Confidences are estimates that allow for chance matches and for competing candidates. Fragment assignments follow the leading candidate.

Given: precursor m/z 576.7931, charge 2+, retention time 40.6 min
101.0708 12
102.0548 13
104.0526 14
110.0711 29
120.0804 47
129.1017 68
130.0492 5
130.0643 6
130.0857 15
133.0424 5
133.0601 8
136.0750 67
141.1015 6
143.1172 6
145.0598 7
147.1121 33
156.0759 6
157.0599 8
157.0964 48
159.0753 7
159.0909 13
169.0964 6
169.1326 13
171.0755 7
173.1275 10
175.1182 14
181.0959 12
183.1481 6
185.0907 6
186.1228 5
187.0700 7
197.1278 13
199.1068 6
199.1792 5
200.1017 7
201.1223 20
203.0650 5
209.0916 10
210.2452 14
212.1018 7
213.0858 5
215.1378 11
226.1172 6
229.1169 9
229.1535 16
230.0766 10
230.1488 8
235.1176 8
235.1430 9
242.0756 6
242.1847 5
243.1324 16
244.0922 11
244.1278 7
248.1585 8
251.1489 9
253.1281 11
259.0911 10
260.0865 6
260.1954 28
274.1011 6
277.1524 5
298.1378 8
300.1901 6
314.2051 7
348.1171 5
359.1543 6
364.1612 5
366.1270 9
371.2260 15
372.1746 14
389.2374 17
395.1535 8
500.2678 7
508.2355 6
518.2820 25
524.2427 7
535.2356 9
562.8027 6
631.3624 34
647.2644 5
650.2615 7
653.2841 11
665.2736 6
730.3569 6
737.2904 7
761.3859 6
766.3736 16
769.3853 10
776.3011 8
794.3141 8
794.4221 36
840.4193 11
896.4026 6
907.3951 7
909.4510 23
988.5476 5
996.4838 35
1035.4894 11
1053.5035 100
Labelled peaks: y1 +K at 147.1121, y2 +I at 260.1954, y3 +E at 389.2374, y4 +E at 518.2820, y5 +L at 631.3624, y6 +Y at 794.4221, y7 +D at 909.4510, y8 +S at 996.4838, y9 +G at 1053.5035, b2 +VG at 157.0964, b3 +S at 244.1278, b4 +D at 359.1543, y1-17 at 130.0857, y2-18 at 242.1847, y3-18 at 371.2260, y4-18 at 500.2678, y9-18 at 1035.4894, b3-18 at 226.1172, a2 at 129.1017, int(GS) at 145.0598, int(SD) at 203.0650, int(LE-28) at 215.1378, int(GSD-18) at 242.0756, int(LE) at 243.1324, int(EE) at 259.0911, int(GSD) at 260.0865, int(YL) at 277.1524, int(SDY-18) at 348.1171, int(SDY) at 366.1270, int(LEE) at 372.1746, int(YLEE) at 535.2356, immonium E at 102.0548, immonium Y at 136.0750
Likeliest peptide: VGSDYLEEIK, very strong
PTMs: none
Monoisotopic mass: 1151.5710 Da
Precursor error: +0.5 ppm
Intensity explained: 53%
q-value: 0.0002
Peptide ends: one end was not made by the enzyme
Order taken from the database: none

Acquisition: The sample is from Actinia fragacea. Experimental condition: extract: SDT buffer protein extract, trypsin digest. Protease used: trypsin. The mass spectrometer was Q Exactive HF.